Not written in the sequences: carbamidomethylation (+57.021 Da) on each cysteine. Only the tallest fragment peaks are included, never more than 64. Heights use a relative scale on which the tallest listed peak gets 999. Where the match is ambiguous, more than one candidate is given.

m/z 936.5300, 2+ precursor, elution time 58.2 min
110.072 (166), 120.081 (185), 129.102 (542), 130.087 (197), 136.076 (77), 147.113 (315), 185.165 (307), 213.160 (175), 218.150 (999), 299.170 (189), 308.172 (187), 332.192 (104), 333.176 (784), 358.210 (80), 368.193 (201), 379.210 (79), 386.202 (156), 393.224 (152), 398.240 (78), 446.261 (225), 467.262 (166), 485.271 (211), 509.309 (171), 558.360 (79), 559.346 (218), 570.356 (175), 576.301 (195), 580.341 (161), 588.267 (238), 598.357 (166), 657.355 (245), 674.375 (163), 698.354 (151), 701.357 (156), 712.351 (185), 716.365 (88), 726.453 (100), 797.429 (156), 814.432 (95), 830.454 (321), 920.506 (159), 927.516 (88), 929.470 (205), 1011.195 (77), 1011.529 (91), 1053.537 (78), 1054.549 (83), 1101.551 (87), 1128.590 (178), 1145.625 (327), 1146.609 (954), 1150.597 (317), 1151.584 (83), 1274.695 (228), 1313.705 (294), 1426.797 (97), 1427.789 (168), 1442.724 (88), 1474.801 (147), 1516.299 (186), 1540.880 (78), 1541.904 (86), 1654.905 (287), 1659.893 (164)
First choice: LVGGASLKPEFVDIIN[+0.9840]AK [0.99]
Modified residues: deamidation on N16
Chemical formula: C86H142N20O26
Monoisotopic mass: 1871.0404 Da
Precursor error: +2.7 ppm
Bonds covered: 12 of 17
Source protein: Triosephosphate isomerase (TPI1, P60174)
Protein positions: 231-248
Species: Homo sapiens
Measured neutral mass: 1871.045 Da
Order not fixed by the main ion series: L1-V2, G3-A5, P9-E10, F11-V12
What each peak is: 147.11 [y1], 218.15 [y2], 333.18 [y3], 446.26 [y4], 559.35 [y5], 674.38 [y6], 920.51 [y8], 1146.61 [y10], 1274.70 [y11], 1474.80 [y13], 1659.89 [y16], 830.45 [y16++], 213.16 [b2], 398.24 [b5], 485.27 [b6], 598.36 [b7], 726.45 [b8], 1313.71 [b13], 657.36 [b13++], 1426.80 [b14], 1654.91 [b16], 129.10 [y1-H2O], 130.09 [y1-NH3], 1128.59 [y10-H2O], 467.26 [b6-H2O], 580.34 [b7-H2O], 185.17 [a2], 927.52 [p-H2O++], 588.27 [internal PEFVD], 120.08 [imm. F]

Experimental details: The sample material stems from Homo sapiens. Method used for fragmentation: HCD.